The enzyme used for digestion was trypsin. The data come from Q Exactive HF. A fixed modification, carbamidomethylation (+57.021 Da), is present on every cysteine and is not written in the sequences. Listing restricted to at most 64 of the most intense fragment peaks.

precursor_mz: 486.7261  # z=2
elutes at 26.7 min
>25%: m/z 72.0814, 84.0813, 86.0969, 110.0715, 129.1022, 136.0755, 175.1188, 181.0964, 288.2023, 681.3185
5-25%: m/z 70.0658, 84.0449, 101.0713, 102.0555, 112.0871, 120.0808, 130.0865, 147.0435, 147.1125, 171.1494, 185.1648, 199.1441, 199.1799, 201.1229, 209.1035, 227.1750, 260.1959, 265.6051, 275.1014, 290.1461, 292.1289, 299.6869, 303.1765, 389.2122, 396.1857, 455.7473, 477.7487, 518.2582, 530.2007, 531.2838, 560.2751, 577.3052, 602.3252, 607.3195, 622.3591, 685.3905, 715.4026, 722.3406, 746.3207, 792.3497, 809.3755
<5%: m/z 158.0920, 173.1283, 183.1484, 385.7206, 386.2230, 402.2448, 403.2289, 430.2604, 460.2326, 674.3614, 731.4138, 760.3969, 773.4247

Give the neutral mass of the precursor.
M = (m/z − 1.00728) × 2 = 971.438 Da.

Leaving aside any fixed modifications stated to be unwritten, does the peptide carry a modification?
No modification to report.

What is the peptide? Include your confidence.
YQYEVDR (prob. 99%)

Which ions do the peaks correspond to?
Y immonium at 136.0755, y5 at 681.3185, y1 at 175.1188, V immonium at 72.0814, b2 at 292.1289, y4 at 518.2582, Q immonium at 101.0713, y6-NH3 at 792.3497, y3 at 389.2122, b2-NH3 at 275.1014, y6-H2O^2 at 396.1857, E immonium at 102.0555, E-H2O immonium at 84.0449, y2 at 290.1461, y6 at 809.3755, R-NH3 immonium at 112.0871, y1-NH3 at 158.0920

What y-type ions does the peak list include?
y1, y2, y3, y4, y5 and y6.

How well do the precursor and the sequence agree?
Compared with the calculated m/z (486.7247), the error amounts to +2.9 ppm.